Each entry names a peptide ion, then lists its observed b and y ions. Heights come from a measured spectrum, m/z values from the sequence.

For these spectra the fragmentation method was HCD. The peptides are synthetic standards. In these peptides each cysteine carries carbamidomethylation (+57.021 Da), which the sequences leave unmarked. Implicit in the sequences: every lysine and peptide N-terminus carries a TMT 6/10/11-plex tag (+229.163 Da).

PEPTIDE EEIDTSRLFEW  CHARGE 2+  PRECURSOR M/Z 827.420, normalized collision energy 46
205.097 (rel. 14) (y1+)
334.140 (rel. 6) (y2+)
359.213 (rel. 40) (b1+)
488.255 (rel. 82) (b2+)
530.777 (rel. 4) (b7++)
601.339 (rel. 34) (b3+)
716.366 (rel. 100) (b4+)
750.393 (rel. 3) (y5+)
817.414 (rel. 20) (b5+)
837.425 (rel. 3) (y6+)
904.446 (rel. 14) (b6+)
938.473 (rel. 21) (y7+)
1053.500 (rel. 3) (y8+)
1295.627 (rel. 6) (y10+)

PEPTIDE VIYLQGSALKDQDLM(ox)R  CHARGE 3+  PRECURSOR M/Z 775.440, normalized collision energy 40
175.119 (rel. 53) (y1+)
322.154 (rel. 1) (y2+)
329.239 (rel. 100) (b1+)
435.238 (rel. 9) (y3+)
442.323 (rel. 73) (b2+)
605.386 (rel. 79) (b3+)
678.324 (rel. 3) (y5+)
718.470 (rel. 40) (b4+)
766.484 (rel. 5) (b10++)
823.998 (rel. 17) (b11++)
846.529 (rel. 18) (b5+)
888.027 (rel. 4) (b12++)
903.550 (rel. 9) (b6+)
945.540 (rel. 25) (b13++)
990.582 (rel. 8) (b7+)
998.540 (rel. 1) (y15++)
1002.083 (rel. 2) (b14++)
1061.619 (rel. 7) (b8+)
1075.600 (rel. 2) (b15++)
1174.703 (rel. 6) (b9+)

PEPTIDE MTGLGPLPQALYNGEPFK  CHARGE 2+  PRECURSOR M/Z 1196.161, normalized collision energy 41
361.211 (rel. 38) (b1+)
376.276 (rel. 51) (y1+)
462.258 (rel. 27) (b2+)
519.280 (rel. 62) (b3+)
523.344 (rel. 13) (y2+)
620.397 (rel. 100) (y3+)
632.364 (rel. 43) (b4+)
689.385 (rel. 63) (b5+)
749.440 (rel. 5) (y4+)
786.438 (rel. 13) (b6+)
806.461 (rel. 15) (y5+)
899.522 (rel. 33) (b7+)
920.504 (rel. 9) (y6+)
1083.567 (rel. 7) (y7+)
1124.634 (rel. 7) (b9+)
1195.671 (rel. 3) (b10+)
1196.651 (rel. 7) (y8+)

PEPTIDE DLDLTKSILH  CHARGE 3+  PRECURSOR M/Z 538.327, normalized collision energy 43
156.077 (rel. 100) (y1+)
269.161 (rel. 9) (y2+)
345.197 (rel. 9) (b1+)
458.281 (rel. 7) (b2+)
572.853 (rel. 28) (b6++)
573.308 (rel. 40) (b3+)
616.369 (rel. 47) (b7++)
672.911 (rel. 11) (b8++)
686.392 (rel. 10) (b4+)
729.453 (rel. 3) (b9++)
787.440 (rel. 5) (b5+)

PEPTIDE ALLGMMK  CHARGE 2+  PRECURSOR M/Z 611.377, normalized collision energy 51
301.207 (rel. 100) (b1+)
376.276 (rel. 16) (y1+)
414.291 (rel. 47) (b2+)
507.316 (rel. 10) (y2+)
527.375 (rel. 14) (b3+)
584.397 (rel. 26) (b4+)
638.357 (rel. 3) (y3+)
695.378 (rel. 6) (y4+)
715.437 (rel. 2) (b5+)
808.462 (rel. 3) (y5+)
921.546 (rel. 1) (y6+)

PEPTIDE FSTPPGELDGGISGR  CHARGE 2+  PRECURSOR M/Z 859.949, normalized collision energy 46
175.119 (rel. 32) (y1+)
232.140 (rel. 10) (y2+)
319.172 (rel. 11) (y3+)
377.239 (rel. 56) (b1+)
432.257 (rel. 3) (y4+)
464.271 (rel. 54) (b2+)
489.278 (rel. 6) (y5+)
546.299 (rel. 100) (y6+)
565.318 (rel. 28) (b3+)
661.326 (rel. 6) (y7+)
759.424 (rel. 1) (b5+)
774.410 (rel. 7) (y8+)
816.445 (rel. 3) (b6+)
903.453 (rel. 2) (y9+)
945.488 (rel. 4) (b7+)
960.474 (rel. 5) (y10+)
1057.527 (rel. 5) (y11+)
1154.580 (rel. 5) (y12+)

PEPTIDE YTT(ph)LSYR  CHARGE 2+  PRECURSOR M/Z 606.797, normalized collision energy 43
175.119 (rel. 100) (y1+)
338.182 (rel. 18) (y2+)
393.234 (rel. 39) (b1+)
425.214 (rel. 14) (y3+)
494.281 (rel. 10) (b2+)
538.298 (rel. 19) (y4+)

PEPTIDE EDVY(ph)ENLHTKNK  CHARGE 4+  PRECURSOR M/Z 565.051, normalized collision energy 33
359.213 (rel. 4) (b1+)
362.566 (rel. 33) (y5+++)
376.276 (rel. 4) (y1+)
400.261 (rel. 11) (y6+++)
424.292 (rel. 25) (y3++)
438.275 (rel. 12) (y7+++)
474.240 (rel. 15) (b2+)
474.816 (rel. 97) (y4++)
481.289 (rel. 2) (y8+++)
490.319 (rel. 8) (y2+)
543.345 (rel. 100) (y5++)
562.299 (rel. 3) (y9+++)
573.308 (rel. 30) (b3+)
589.962 (rel. 9) (b10+++)
595.322 (rel. 7) (y10+++)
599.887 (rel. 16) (y6++)
627.976 (rel. 4) (b11+++)
633.664 (rel. 4) (y11+++)
655.287 (rel. 10) (b8++)
656.909 (rel. 10) (y7++)
705.811 (rel. 2) (b9++)
721.430 (rel. 4) (y8++)
816.338 (rel. 12) (b4+)
842.945 (rel. 4) (y9++)
945.380 (rel. 10) (b5+)
1059.423 (rel. 17) (b6+)
1172.507 (rel. 8) (b7+)

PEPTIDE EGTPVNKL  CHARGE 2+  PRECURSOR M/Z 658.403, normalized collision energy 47
359.213 (rel. 65) (b1+)
416.234 (rel. 75) (b2+)
489.360 (rel. 29) (y2+)
517.282 (rel. 100) (b3+)
603.403 (rel. 46) (y3+)
702.471 (rel. 10) (y4+)
713.403 (rel. 14) (b5+)
799.524 (rel. 41) (y5+)
827.446 (rel. 19) (b6+)
957.593 (rel. 6) (y7+)

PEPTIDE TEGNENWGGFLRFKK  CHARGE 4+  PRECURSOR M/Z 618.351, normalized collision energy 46
331.218 (rel. 43) (b1+)
346.239 (rel. 1) (y4+++)
367.270 (rel. 7) (y2++)
376.276 (rel. 43) (y1+)
440.805 (rel. 18) (y3++)
451.964 (rel. 2) (y7+++)
460.260 (rel. 60) (b2+)
470.971 (rel. 3) (y8+++)
517.282 (rel. 63) (b3+)
518.855 (rel. 3) (y4++)
532.997 (rel. 4) (y9+++)
571.012 (rel. 1) (y10+++)
575.397 (rel. 7) (y5++)
631.325 (rel. 100) (b4+)
648.931 (rel. 2) (y6++)
677.442 (rel. 10) (y7++)
705.953 (rel. 49) (y8++)
733.534 (rel. 7) (y2+)
760.367 (rel. 51) (b5+)
798.993 (rel. 16) (y9++)
856.014 (rel. 7) (y10++)
874.410 (rel. 37) (b6+)
880.602 (rel. 9) (y3+)
1006.068 (rel. 2) (y13++)
1060.490 (rel. 1) (b7+)
1174.533 (rel. 2) (b9+)

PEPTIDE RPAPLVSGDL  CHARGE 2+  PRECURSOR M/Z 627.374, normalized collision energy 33
132.102 (rel. 5) (y1+)
247.129 (rel. 9) (y2+)
304.150 (rel. 2) (y3+)
382.753 (rel. 12) (b5++)
386.271 (rel. 8) (b1+)
391.182 (rel. 5) (y4+)
432.287 (rel. 21) (b6++)
475.803 (rel. 15) (b7++)
490.251 (rel. 2) (y5+)
504.314 (rel. 11) (b8++)
554.361 (rel. 4) (b3+)
561.827 (rel. 100) (b9++)
700.388 (rel. 3) (y7+)
764.498 (rel. 6) (b5+)
863.566 (rel. 8) (b6+)
868.477 (rel. 2) (y9+)
950.598 (rel. 2) (b7+)
1007.620 (rel. 2) (b8+)
1122.647 (rel. 2) (b9+)

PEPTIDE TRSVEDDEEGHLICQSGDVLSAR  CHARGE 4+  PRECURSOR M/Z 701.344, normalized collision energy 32
175.119 (rel. 10) (y1+)
244.163 (rel. 1) (b2++)
246.156 (rel. 2) (y2+)
333.188 (rel. 6) (y3+)
401.735 (rel. 3) (b5++)
446.272 (rel. 8) (y4+)
459.248 (rel. 12) (b6++)
495.565 (rel. 100) (b11+++)
516.762 (rel. 13) (b7++)
533.260 (rel. 43) (b12+++)
545.341 (rel. 18) (y5+)
546.759 (rel. 5) (y10++)
570.955 (rel. 15) (b13+++)
581.283 (rel. 8) (b8++)
603.301 (rel. 3) (y11++)
624.298 (rel. 11) (b14+++)
645.804 (rel. 15) (b9++)
660.367 (rel. 7) (y6+)
666.984 (rel. 8) (b15+++)
667.637 (rel. 2) (y18+++)
674.315 (rel. 81) (b10++)
695.995 (rel. 3) (b16+++)
717.389 (rel. 22) (y7+)
728.372 (rel. 3) (y13++)
742.844 (rel. 77) (b11++)
753.345 (rel. 12) (b18+++)
786.367 (rel. 4) (b19+++)
799.386 (rel. 20) (b12++)
804.421 (rel. 39) (y8+)
853.073 (rel. 1) (b21+++)
855.928 (rel. 8) (b13++)
917.489 (rel. 2) (b6+)
932.480 (rel. 21) (y9+)
943.439 (rel. 2) (y17++)
1032.516 (rel. 2) (b7+)
1092.510 (rel. 53) (y10+)
1129.513 (rel. 3) (b18++)
1205.594 (rel. 21) (y11+)
1318.678 (rel. 5) (y12+)
1347.623 (rel. 6) (b10+)

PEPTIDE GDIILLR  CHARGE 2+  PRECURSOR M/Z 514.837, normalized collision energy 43
175.119 (rel. 100) (y1+)
287.192 (rel. 4) (b1+)
288.203 (rel. 9) (y2+)
401.287 (rel. 7) (y3+)
402.219 (rel. 84) (b2+)
514.371 (rel. 4) (y4+)
515.303 (rel. 90) (b3+)
627.455 (rel. 34) (y5+)
628.387 (rel. 84) (b4+)
741.471 (rel. 25) (b5+)
742.482 (rel. 11) (y6+)